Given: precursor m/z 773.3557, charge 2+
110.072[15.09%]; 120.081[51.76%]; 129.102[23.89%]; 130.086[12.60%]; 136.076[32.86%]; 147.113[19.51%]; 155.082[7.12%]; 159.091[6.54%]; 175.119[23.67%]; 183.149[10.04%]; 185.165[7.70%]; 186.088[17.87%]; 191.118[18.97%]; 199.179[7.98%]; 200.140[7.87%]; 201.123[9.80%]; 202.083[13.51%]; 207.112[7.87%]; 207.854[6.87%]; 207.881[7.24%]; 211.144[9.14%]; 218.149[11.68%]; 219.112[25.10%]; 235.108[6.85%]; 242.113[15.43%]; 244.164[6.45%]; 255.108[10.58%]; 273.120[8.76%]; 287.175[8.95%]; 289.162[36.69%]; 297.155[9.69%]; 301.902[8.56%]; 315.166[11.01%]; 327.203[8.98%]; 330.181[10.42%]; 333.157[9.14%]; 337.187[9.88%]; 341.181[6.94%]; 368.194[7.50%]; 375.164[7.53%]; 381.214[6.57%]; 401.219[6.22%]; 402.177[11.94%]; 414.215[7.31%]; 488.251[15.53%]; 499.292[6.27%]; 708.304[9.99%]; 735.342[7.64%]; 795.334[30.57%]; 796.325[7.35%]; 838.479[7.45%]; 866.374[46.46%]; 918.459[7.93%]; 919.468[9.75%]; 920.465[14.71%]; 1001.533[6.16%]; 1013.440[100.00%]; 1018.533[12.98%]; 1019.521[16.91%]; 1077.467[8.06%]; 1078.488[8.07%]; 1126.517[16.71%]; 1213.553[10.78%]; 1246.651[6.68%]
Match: FANSLFASNW[Trp->Kynurenin]DNR
Est. probability: 85%
Alternative assignments: anything else, probability 15%
Modifications: oxidation to kynurenine on W10; Calculated monoisotopic mass: 1544.7008 Da; Error: -2.6 ppm; Share of listed intensity explained: 52%; Bond coverage: 9 of 12; Precursor neutral mass: 1544.697 Da; Residues the ladder does not order: F1-A2, N9-D11
Fragment matches:
  175.119 y1
  289.162 y2
  708.304 y5
  795.334 y6
  866.374 y7
  1013.440 y8
  1126.517 y9
  1213.553 y10
  219.112 b2
  333.157 b3
  402.177 b4-18
  191.118 a2
  186.088 internal AN
  201.123 internal SL
  202.083 internal NS
  255.108 internal ANS-18
  273.120 internal ANS
  297.155 internal NSL-18
  315.166 internal NSL
  120.081 F immonium
  159.091 W immonium

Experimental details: Protein cleavage by trypsin. Fragment spectra were generated by HCD and measured on Q Exactive.